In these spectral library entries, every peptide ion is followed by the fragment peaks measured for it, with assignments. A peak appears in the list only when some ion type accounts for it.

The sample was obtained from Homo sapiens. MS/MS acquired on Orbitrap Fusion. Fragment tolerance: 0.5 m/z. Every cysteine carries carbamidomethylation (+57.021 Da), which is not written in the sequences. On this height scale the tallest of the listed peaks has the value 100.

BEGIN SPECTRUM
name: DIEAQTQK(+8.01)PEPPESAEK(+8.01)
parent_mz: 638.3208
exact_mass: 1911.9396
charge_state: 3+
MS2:
155.06;16 [y1]
201.09;100 [a2]
212.08;7 [b2-NH3]
229.04;20 [b2]
266.08;7 [y2-H2O]
358.08;7 [b3]
383.37;11 [y7++]
442.25;9 [y4]
564.51;7 [y10++]
668.35;11 [y6]
765.35;52 [y7]
766.34;22 [y7 M+1]
778.54;7 [y14++]
843.00;13 [y15++]
991.39;39 [y9]
992.40;18 [y9 M+1]
1127.58;7 [y10]
END SPECTRUM
Confidence: firm

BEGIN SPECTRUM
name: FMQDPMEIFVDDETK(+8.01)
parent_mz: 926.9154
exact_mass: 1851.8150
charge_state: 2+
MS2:
251.10;100 [a2]
256.13;19 [y2]
279.07;23 [b2]
500.26;25 [y4]
522.27;16 [b4]
615.27;37 [y5]
619.21;16 [b5]
714.35;40 [y6]
715.36;17 [y6 M+1]
861.39;70 [y7]
974.47;44 [y8]
975.50;23 [y8 M+1]
1103.47;26 [y9]
1104.46;19 [y9 M+1]
1234.49;18 [y10]
1235.47;16 [y10 M+1]
1331.54;87 [y11]
1332.56;74 [y11 M+1]
1446.57;21 [y12]
1447.51;20 [y12 M+1]
END SPECTRUM
Confidence: firm

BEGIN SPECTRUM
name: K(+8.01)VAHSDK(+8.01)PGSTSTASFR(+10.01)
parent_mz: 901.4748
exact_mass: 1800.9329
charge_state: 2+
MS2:
444.21;28 [b4]
646.30;15 [b6]
679.90;13 [y13++]
748.34;54 [y14++]
782.37;32 [b7]
784.28;22 [y15++]
833.28;19 [y16++]
892.17;38 [p-H2O++]
1020.50;100 [y10]
1021.47;46 [y10 M+1]
1156.51;45 [y11]
1157.56;32 [y11 M+1]
1271.52;27 [y12]
1272.60;12 [y12 M+1]
1358.58;47 [y13]
1359.53;27 [y13 M+1]
1495.62;15 [y14]
1566.67;13 [y15]
END SPECTRUM
Confidence: firm

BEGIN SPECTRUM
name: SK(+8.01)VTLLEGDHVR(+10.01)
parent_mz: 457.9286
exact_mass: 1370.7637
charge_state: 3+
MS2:
185.15;46 [y1]
211.19;22 [y3++]
224.17;40 [b2]
284.19;47 [y2]
323.22;19 [b3]
352.81;24 [y6-H2O++]
418.36;27 [y7++]
421.29;100 [y3]
422.26;24 [y3 M+1]
593.31;71 [y5]
704.30;23 [y6-H2O]
722.31;91 [y6]
723.34;37 [y6 M+1]
835.38;85 [y7]
836.37;37 [y7 M+1]
948.49;25 [y8]
END SPECTRUM
Confidence: firm

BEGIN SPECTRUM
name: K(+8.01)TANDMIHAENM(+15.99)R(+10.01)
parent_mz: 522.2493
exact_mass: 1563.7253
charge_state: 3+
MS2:
185.11;41 [y1]
392.36;74 [y6++]
446.21;29 [y3]
516.34;36 [p-H2O+++]
538.27;34 [b5]
575.30;44 [y4]
646.30;90 [y5]
647.33;31 [y5 M+1]
664.49;31 [y11++]
669.33;30 [b6]
782.37;42 [b7]
783.33;100 [y6]
784.32;44 [y6 M+1]
END SPECTRUM
Confidence: firm